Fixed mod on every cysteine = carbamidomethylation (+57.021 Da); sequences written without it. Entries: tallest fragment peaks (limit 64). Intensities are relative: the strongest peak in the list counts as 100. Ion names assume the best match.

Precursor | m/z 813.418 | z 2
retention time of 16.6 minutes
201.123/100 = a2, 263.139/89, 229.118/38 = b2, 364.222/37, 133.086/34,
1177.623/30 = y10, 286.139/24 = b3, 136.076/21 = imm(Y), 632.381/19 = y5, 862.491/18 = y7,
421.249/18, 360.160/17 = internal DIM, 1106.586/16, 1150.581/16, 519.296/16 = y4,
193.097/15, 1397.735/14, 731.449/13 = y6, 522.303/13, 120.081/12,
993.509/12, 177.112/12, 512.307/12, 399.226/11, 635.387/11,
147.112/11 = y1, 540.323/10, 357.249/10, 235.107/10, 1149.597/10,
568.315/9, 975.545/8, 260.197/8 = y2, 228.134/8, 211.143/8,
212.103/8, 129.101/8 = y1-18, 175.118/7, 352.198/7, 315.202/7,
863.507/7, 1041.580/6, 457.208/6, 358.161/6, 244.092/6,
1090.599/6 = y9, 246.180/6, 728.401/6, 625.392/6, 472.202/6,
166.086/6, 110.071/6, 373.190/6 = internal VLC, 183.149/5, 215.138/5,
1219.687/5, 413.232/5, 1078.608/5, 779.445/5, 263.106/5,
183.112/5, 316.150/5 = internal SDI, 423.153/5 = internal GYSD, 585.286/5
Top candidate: DIGYSDIMVLCVLK 99%
Mods: only the fixed ones
Theoretical neutral mass: 1624.8205 Da
Explained intensity: 39%
Observed mass: 1624.821 Da
Order not shown by the fragments: D1-I2, D6-I7, C11-V12

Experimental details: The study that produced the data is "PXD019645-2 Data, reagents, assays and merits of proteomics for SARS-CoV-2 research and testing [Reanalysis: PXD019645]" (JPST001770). Cell line proteomes, deep-scale with peptide fractionation; LC-MS/MS on an Orbitrap Fusion Lumos; reanalysed with MaxQuant. Enzymatic digestion was performed using trypsin. The data come from Orbitrap Fusion Lumos.